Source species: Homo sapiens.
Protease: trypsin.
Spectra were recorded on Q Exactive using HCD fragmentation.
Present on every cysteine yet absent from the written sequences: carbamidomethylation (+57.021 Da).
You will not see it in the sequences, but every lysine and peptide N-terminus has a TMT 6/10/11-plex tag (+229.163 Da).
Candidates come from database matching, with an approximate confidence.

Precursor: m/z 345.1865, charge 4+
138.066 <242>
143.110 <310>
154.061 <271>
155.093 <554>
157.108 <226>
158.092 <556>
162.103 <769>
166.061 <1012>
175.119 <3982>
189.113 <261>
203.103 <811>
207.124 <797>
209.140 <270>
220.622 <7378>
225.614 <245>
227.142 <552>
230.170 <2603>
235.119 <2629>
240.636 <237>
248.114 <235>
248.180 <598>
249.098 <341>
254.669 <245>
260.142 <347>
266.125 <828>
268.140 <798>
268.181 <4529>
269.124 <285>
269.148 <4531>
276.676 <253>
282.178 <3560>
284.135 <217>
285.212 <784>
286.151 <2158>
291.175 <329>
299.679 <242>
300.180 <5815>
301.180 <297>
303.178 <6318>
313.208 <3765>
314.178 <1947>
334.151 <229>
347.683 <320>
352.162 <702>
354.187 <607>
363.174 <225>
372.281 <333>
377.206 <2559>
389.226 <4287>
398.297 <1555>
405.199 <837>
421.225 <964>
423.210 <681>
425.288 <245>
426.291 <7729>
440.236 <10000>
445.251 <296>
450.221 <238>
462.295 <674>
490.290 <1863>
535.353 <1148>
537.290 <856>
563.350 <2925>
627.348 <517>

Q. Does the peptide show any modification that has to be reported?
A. Modified: yes (oxidation on M1).

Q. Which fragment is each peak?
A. y1 +R = 175.119 | y2 +Q = 303.178 | y3 +H = 440.236 | y3^2+ = 220.622 | y4 +P = 537.290 | y4^2+ = 269.148 | b1 +M[Oxidation] = 377.206 | b2 +L = 490.290 | b3 +H = 627.348 | b3^2+ = 314.178 | b5^2+ +VD = 421.225 | y1-H2O = 157.108 | y1-NH3 = 158.092 | y2-NH3 = 286.151 | y3-NH3 = 423.210 | b2-CH4SO = 426.291 | b3-CH4SO = 563.350 | a2 = 462.295 | internal PH-CO = 207.124 | internal PH = 235.119 | internal HQ = 266.125 | internal HVD = 352.162 | internal PHQ = 363.174 | whole tag = 230.170

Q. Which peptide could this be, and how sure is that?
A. {"M[Oxidation]LHVDPHQR": 0.99}